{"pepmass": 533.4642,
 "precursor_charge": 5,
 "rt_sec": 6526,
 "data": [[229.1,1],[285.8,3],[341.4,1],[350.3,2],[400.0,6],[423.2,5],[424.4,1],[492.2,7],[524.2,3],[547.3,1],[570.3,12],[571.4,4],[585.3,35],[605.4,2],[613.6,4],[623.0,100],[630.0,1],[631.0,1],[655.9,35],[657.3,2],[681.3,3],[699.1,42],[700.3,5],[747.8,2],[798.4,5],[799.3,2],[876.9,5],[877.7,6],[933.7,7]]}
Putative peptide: SGFHIDPYHGDRAADLLVEFFEK (probable, 90%)
PTMs: none | Formula: C123H175N31O36 | Error: +1.1 ppm | Share of listed intensity explained: 89% | Bond coverage: 6 of 22 | Measured neutral mass: 2662.285 Da
Fragment matches:
623.0,b17^3+
699.1,b19^3+ or y5
655.9,b18^3+
585.3,b16^3+
570.3,y4
933.7,b17^2+
400.0,y6^2+
876.9,b16^2+
423.2,y3
798.4,y6
571.4,y4 iso1
524.2,b5-18
681.3,y5-18
285.8,y4^2+
657.3,b6
799.3,y6 iso1
424.4,y3 iso1

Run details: The sample material stems from Lathyrus oleraceus. Experimental condition: strain: k-3358 (low responsive); material: root; treatment: non-inoculated control; time: 4 weeks growth; medium: non-sterile soil. Proteins were digested with trypsin. Fragmentation: CID; instrument: LTQ Orbitrap. Fragment m/z values are accurate only to about 0.5.